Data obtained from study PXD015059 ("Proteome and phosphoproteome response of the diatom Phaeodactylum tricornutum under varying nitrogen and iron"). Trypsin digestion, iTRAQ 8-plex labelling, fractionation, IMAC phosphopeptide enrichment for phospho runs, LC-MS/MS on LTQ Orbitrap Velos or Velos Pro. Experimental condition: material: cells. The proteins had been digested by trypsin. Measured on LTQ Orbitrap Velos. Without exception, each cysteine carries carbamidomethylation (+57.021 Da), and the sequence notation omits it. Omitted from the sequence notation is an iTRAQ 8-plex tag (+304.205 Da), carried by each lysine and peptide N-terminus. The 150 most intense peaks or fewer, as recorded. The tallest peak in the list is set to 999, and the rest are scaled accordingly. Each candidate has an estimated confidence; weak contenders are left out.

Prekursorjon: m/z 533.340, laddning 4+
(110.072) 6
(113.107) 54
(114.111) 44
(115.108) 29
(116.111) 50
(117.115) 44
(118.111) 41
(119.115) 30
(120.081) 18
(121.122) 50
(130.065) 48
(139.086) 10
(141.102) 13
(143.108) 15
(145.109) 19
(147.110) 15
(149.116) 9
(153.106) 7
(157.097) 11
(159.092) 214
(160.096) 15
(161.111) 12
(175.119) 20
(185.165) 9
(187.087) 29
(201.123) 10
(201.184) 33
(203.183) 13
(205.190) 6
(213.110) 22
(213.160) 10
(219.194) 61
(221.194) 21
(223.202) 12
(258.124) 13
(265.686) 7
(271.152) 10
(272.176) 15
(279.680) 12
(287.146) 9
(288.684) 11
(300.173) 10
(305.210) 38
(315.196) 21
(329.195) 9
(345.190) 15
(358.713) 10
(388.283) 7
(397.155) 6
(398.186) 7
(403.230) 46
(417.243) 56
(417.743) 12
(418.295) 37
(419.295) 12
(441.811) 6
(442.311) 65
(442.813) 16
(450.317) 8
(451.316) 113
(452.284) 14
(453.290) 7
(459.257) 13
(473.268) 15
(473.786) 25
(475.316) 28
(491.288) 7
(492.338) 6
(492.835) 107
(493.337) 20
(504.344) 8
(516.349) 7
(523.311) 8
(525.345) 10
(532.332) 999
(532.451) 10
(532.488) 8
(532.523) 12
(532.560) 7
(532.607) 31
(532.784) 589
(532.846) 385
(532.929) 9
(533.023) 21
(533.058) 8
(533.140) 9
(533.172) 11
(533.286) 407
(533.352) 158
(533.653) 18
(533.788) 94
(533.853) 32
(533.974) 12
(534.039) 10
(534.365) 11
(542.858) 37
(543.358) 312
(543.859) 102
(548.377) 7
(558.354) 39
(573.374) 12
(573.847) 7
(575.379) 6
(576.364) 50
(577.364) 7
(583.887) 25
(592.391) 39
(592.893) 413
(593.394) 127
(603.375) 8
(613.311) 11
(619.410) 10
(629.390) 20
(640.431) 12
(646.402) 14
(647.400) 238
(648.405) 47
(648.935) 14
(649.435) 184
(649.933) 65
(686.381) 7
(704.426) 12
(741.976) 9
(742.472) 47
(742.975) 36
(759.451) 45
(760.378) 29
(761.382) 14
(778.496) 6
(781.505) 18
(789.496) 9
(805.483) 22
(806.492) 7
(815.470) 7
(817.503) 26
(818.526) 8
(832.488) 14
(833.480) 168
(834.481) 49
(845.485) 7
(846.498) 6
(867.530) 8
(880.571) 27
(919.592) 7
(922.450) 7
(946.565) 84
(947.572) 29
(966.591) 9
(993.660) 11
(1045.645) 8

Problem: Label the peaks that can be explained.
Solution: y1 +K (451.316), y2(2+) +K (442.311), y3(2+) +T (492.835), y4(2+) +T (543.358), y5(2+) +V (592.893), y6(2+) +L (649.435), y7(2+) +W (742.472), b1 +L (418.295), b2 +G (475.316), b3 +T (576.364), b4 +A (647.400), b5 +W (833.480), b6 +L (946.565), y5-18(2+) (583.887), y6-18(2+) (640.431), b3-18 (558.354), b4-18 (629.390), b5-18 (815.470), a4 (619.410), a5 (805.483), int. LV-28 (185.165), int. VT (201.123), int. LV (213.160), int. AW (258.124), Imm-W (159.092), tag ion (305.210), tag reporter (113.107), tag reporter (114.111), tag reporter (115.108), tag reporter (116.111), tag reporter (117.115), tag reporter (118.111), tag reporter (119.115), tag reporter (121.122), Imm-W+i (160.096), b1+i (419.295), y2(2+)+i (442.813), y3(2+)+i (493.337), y4(2+)+i (543.859), b3+i (577.364), y5(2+)+i (593.394), b4+i (648.405), y6(2+)+i (649.933), y7(2+)+i (742.975), a5+i (806.492), b5+i (834.481), b6+i (947.572)

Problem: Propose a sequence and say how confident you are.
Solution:
#1 LGTAWLVTTKK 99%

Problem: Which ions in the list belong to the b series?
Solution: b1, b2, b3, b4, b5 and b6.

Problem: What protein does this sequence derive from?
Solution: Uncharacterized protein (PTTT1_LOCUS19151, A0A8J9X2U3), residues 419 to 429.

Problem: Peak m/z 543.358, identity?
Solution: It is y4(2+) at m/z 543.358: the last 4 residues (TTKK), charge 2+.

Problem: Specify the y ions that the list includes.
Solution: y1, y2, y3, y4, y5, y6 and y7.